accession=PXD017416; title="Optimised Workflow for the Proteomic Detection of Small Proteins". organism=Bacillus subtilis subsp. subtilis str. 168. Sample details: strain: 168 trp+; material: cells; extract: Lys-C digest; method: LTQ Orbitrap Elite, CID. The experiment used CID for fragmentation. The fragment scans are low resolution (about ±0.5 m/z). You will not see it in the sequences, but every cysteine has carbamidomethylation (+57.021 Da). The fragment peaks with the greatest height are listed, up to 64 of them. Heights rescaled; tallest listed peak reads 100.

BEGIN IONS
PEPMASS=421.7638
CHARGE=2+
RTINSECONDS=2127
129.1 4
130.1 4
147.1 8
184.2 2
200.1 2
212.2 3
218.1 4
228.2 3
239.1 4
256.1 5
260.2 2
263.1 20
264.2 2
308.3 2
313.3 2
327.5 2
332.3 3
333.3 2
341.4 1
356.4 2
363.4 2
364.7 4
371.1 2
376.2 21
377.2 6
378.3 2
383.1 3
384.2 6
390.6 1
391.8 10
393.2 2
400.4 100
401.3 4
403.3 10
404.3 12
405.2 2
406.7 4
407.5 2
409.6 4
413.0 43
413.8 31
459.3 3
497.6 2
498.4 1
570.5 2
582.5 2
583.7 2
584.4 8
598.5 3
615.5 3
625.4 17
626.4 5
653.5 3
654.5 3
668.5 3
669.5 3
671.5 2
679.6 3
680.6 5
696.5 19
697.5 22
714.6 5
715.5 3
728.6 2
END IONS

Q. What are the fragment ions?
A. 147.1 (y1 +K) | 218.1 (y2 +A) | 459.3 (y4 +LQ) | 615.5 (y5 +R) | 228.2 (b2 +(+43.01)-AI) | 384.2 (b3 +R) | 625.4 (b5 +LQ) | 696.5 (b6 +A) | 129.1 (y1-H2O) | 668.5 (a6) | 413.0 (precursor-H2O^2) | 626.4 (b5 iso1)

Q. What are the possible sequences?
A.
#1 (+43.01)-AIRLQAK [85%]
#2 none of these [15%]

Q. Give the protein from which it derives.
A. Citrate synthase 2 (citZ, P39120), residues 120 to 126 (not unique: other genes encoding it, 1).

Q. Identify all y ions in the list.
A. y1, y2, y4 and y5.

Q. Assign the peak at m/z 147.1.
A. At m/z 147.1 the ion is y1, which denotes the last residue (K), charge 1+.

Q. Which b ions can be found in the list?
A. b2, b3, b5 and b6.